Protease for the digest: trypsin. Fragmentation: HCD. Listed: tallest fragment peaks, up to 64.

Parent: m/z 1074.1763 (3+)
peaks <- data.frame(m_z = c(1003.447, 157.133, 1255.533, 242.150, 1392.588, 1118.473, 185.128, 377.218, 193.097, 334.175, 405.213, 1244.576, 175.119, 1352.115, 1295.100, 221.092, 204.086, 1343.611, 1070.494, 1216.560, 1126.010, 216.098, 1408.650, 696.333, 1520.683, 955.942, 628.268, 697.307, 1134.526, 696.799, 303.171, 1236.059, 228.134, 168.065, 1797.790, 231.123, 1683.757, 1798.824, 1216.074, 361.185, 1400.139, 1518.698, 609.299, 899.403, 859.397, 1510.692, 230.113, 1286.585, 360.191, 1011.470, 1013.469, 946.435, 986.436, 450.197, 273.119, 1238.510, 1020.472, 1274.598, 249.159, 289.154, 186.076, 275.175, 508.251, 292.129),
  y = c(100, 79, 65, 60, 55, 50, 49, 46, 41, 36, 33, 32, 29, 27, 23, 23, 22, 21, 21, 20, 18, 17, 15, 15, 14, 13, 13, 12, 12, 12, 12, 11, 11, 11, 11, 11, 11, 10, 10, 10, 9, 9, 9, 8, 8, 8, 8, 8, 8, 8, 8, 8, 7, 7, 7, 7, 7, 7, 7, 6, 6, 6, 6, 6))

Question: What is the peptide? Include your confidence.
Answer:
- AIGYLNTGYQTQLNYKHHDGSYSTFGER | high, 99%

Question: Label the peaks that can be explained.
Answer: 157.13 -> a2 | 175.12 -> y1 | 185.13 -> b2 | 193.10 -> GY-CO internal | 216.10 -> NT internal | 221.09 -> GY internal | 228.13 -> LN internal | 230.11 -> QT internal | 242.15 -> b3 | 273.12 -> NTG internal | 292.13 -> YQ internal | 334.18 -> IGY internal | 361.19 -> y3 | 377.22 -> a4 | 405.21 -> b4 | 450.20 -> TGYQ internal | 508.25 -> y4 | 609.30 -> y5 | 628.27 -> y11^2+ | 696.33 -> y6 | 696.80 -> y12^2+ | 697.31 -> y12^2+ 13C | 859.40 -> y7 | 899.40 -> y15^2+ | 946.44 -> y8 | 955.94 -> y16^2+ | 1003.45 -> y9 | 1011.47 -> y17-NH3^2+ | 1070.49 -> y18^2+ | 1118.47 -> y10 | 1126.01 -> y19-NH3^2+ | 1134.53 -> y19^2+ | 1236.06 -> y21-NH3^2+ | 1238.51 -> y11-NH3 | 1244.58 -> y21^2+ | 1255.53 -> y11 | 1286.59 -> y22-NH3^2+ | 1295.10 -> y22^2+ | 1343.61 -> y23-NH3^2+ | 1352.12 -> y23^2+ | 1392.59 -> y12 | 1400.14 -> y24-NH3^2+ | 1408.65 -> y24^2+ | 1518.70 -> y26^2+ | 1520.68 -> y13 | 1683.76 -> y14 | 1797.79 -> y15

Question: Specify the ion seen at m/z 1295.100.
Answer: m/z 1295.100 is due to y22^2+, that is, the last 22 residues (TGYQTQLNYKHHDGSYSTFGER), charge 2+.